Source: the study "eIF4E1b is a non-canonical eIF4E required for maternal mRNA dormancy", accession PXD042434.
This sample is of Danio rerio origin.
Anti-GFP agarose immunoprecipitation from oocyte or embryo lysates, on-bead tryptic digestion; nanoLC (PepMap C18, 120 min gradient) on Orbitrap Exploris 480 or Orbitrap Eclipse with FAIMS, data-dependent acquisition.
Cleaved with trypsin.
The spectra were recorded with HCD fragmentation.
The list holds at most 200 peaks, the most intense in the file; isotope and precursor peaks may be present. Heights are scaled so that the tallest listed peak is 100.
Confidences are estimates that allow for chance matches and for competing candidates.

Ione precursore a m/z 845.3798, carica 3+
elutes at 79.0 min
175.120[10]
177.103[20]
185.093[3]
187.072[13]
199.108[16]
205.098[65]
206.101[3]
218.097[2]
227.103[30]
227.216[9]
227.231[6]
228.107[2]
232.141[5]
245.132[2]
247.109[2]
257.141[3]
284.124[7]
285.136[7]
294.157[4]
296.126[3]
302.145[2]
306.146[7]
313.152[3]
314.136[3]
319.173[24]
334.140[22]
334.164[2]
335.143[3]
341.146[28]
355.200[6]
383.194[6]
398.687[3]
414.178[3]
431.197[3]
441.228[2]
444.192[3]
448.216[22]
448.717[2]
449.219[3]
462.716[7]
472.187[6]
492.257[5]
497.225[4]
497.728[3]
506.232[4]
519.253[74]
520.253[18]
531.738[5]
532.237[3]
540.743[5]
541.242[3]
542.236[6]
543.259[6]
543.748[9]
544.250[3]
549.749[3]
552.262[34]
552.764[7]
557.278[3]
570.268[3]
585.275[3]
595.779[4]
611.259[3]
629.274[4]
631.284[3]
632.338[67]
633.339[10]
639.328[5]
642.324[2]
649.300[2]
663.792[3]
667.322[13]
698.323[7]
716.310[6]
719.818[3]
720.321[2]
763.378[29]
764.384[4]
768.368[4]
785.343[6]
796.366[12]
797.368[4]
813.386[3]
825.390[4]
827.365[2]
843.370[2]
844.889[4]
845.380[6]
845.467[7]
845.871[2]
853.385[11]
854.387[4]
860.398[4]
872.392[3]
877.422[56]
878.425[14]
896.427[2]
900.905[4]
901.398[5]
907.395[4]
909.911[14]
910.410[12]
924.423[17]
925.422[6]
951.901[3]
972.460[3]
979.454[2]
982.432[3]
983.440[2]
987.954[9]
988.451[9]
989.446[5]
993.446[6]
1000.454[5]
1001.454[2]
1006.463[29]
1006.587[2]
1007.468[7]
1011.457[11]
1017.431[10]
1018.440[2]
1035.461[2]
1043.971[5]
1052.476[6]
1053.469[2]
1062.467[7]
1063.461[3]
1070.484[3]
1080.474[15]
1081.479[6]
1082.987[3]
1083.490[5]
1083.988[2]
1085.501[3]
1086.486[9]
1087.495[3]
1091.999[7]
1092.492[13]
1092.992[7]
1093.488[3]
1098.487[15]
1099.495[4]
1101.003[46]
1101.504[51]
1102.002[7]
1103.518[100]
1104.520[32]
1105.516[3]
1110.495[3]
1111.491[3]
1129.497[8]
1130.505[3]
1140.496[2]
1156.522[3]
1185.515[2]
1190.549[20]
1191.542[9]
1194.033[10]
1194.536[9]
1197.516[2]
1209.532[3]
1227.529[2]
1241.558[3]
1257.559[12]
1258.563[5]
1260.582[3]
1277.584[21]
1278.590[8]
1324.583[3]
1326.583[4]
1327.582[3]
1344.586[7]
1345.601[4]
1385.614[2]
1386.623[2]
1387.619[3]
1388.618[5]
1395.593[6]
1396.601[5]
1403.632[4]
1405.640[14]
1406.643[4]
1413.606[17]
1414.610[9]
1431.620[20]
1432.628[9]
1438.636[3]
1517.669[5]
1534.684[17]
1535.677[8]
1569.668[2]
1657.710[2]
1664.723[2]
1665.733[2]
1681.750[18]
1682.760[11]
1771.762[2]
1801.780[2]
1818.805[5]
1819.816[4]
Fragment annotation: 175.120 (y1) | 177.103 (a2) | 185.093 (int. SP) | 187.072 (int. GE) | 199.108 (int. EP-CO) | 205.098 (b2) | 206.101 (b2 13C) | 227.103 (int. EP) | 228.107 (int. EP 13C) | 232.141 (y2) | 245.132 (int. ML) | 257.141 (int. HF-CO) | 284.124 (int. GEP) | 285.136 (int. HF) | 294.157 (int. GVH) | 296.126 (int. SPE-H2O) | 302.145 (y3-NH3) | 306.146 (a3) | 314.136 (int. SPE) | 319.173 (y3) | 334.140 (b3) | 335.143 (b3 13C) | 341.146 (int. PEN) | 383.194 (int. PEGV) | 414.178 (int. HFE) | 431.197 (b4) | 441.228 (int. GVHF) | 448.216 (y4) | 449.219 (y4 13C) | 472.187 (int. PENM) | 519.253 (y5) | 520.253 (int. PEGVH) | 542.236 (int. HFEQ) | 543.259 (y10-H2O^2+) | 543.748 (y10-NH3^2+) | 544.250 (y10-NH3^2+ 13C) | 552.262 (y10^2+) | 552.764 (y10^2+ 13C) | 585.275 (int. PENML) | 595.779 (y11^2+) | 632.338 (y6) | 633.339 (y6 13C) | 663.792 (b12-H2O^2+) | 667.322 (int. PEGVHF) | 716.310 (b13^2+) | 763.378 (y7) | 764.384 (y7 13C) | 825.390 (a8) | 845.380 (prec^3+) | 853.385 (b8) | 854.387 (b8 13C) | 860.398 (y8-NH3) | 877.422 (y8) | 878.425 (y8 13C) | 900.905 (y16-H2O^2+) | 901.398 (y16-NH3^2+) | 909.911 (y16^2+) | 910.410 (y16^2+ 13C) | 951.901 (b17^2+) | 972.460 (a9) | 987.954 (y18^2+) | 988.451 (y18^2+ 13C) | 1000.454 (b9) | 1001.454 (b9 13C) | 1006.463 (y9) | 1007.468 (y9 13C) | 1035.461 (b19-NH3^2+) | 1043.971 (b19^2+) | 1052.476 (y19^2+) | 1085.501 (y10-H2O) | 1086.486 (y10-NH3) | 1087.495 (y10-NH3 13C) | 1091.999 (y20-H2O^2+) | 1092.492 (y20-NH3^2+) | 1092.992 (y20-NH3^2+ 13C) | 1093.488 (y20-NH3^2+ 13C2) | 1101.003 (y20^2+) | 1101.504 (a10) | 1103.518 (y10) | 1104.520 (y10 13C) | 1105.516 (y10 13C2) | 1129.497 (b10) | 1130.505 (b10 13C) | 1156.522 (y21-H2O^2+) | 1185.515 (y22-NH3^2+) | 1190.549 (y11) | 1194.033 (y22^2+) | 1194.536 (y22^2+ 13C) | 1257.559 (b11) | 1258.563 (b11 13C) | 1277.584 (y12) | 1278.590 (y12 13C) | 1326.583 (b12-H2O) | 1327.582 (b12-H2O 13C) | 1344.586 (b12) | 1387.619 (y13-H2O) | 1388.618 (y13-NH3) | 1403.632 (a13) | 1405.640 (y13) | 1406.643 (y13 13C) | 1413.606 (b13-H2O) | 1414.610 (b13-H2O 13C) | 1431.620 (b13) | 1432.628 (b13 13C) | 1517.669 (y14-NH3) | 1534.684 (y14) | 1535.677 (y14 13C) | 1657.710 (b15) | 1664.723 (y15-NH3) | 1665.733 (y15-NH3 13C) | 1681.750 (y15) | 1682.760 (y15 13C) | 1771.762 (b16) | 1801.780 (y16-NH3) | 1818.805 (y16) | 1819.816 (y16 13C)
Putative peptide: FGEPEGVHFEQSSPENMLAESGR (high)
Mods: none | Calculated monoisotopic mass: 2533.1180 Da | Explained intensity: 79% | Source protein: Unconventional myosin-Va isoform X2 (myo5ab, A0A8M3API9) | Protein positions: 1386-1408 | Protein's organism: Danio rerio | Order taken from the database: G6-V7